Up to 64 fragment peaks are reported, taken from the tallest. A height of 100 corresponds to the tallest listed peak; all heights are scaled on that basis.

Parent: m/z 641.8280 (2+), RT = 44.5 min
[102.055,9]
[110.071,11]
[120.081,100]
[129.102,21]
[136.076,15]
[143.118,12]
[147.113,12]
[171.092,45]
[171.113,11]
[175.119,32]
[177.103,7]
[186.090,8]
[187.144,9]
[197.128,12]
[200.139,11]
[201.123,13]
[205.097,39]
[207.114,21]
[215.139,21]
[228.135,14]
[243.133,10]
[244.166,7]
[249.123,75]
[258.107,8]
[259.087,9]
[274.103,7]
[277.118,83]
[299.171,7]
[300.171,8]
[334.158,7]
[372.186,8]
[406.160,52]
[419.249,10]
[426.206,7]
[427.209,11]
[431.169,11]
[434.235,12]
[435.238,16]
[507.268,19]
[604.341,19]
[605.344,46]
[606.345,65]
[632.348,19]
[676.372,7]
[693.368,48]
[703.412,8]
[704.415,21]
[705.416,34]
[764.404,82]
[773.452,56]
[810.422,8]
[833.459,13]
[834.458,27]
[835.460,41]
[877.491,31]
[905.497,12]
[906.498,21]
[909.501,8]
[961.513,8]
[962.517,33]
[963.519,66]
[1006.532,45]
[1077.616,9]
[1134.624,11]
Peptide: FEEIASVNFAR (prob. 0.99)
Monoisotopic mass: 1281.6354 Da; Precursor mass error: +4.7 ppm; Matched intensity: 40%; Backbone bonds with an ion: 6 of 10; Organism: Psylliodes chrysocephalus; Measured neutral mass: 1281.641 Da; Residues whose order the peaks leave open: F1-E2, S6-V7, N8-A10
Peak annotations:
ion	m/z
y1	175.119
y4	507.268
y6	693.368
y7	764.404
y8	877.491
y9	1006.532
b2	277.118
b3	406.160
a2	249.123
internal EI-CO	215.139
internal EI	243.133
internal ASVN	372.186
imm E	102.055
imm F	120.081

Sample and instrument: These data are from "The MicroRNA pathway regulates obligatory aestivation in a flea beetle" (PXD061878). Sample source (organism): Psylliodes chrysocephalus. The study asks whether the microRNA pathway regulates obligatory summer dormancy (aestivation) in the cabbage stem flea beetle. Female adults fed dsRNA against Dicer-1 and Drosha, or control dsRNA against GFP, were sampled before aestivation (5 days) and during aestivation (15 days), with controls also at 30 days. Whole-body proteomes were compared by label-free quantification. The sample: material: whole body, adult females (pool of 4). The digestion used trypsin. MS instrument: Q Exactive | fragmentation: HCD.